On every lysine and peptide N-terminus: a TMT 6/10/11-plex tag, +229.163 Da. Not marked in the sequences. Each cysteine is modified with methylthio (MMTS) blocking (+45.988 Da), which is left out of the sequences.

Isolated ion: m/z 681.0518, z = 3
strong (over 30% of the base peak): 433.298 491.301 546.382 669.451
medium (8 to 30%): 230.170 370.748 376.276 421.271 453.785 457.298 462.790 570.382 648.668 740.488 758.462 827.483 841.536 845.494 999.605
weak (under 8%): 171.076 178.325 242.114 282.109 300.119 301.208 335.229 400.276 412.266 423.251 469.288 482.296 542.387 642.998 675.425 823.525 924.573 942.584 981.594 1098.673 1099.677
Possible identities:
#1 AVGIVATTGVST(ph)EIGK 0.70
#2 AVGIVATTGVS(ph)TEIGK 0.25
Too few site-determining ions to place the modification firmly.
Neutral mass: 2040.134 Da
Peaks accounted for for the leading candidate:
230.17	whole tag
301.21	b1+
376.28	y1+
400.28	b2+
423.25	y6-H3PO4++
433.30	y2+
457.30	b3+
542.39	a4+
546.38	y3+
570.38	b4+
669.45	b5+
675.43	y4+
740.49	b6+
758.46	y5-H3PO4+
823.53	b7-H2O+
841.54	b7+
845.49	y6-H3PO4+
924.57	b8-H2O+
942.58	b8+
981.59	b9-H2O+
999.61	b9+
1098.67	b10+
1099.68	b10+ isotope

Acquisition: Derived from Mus musculus. Sample details: strain: C57BL/6J; material: quadriceps muscle; extract: TiO2 phosphopeptide enrichment (acetyl-lysine flow-through); sex: male; mixed groups: young, aged, aged + Corylin, pooled reference. The proteins were cleaved with trypsin. Instrument used: Orbitrap Fusion Lumos.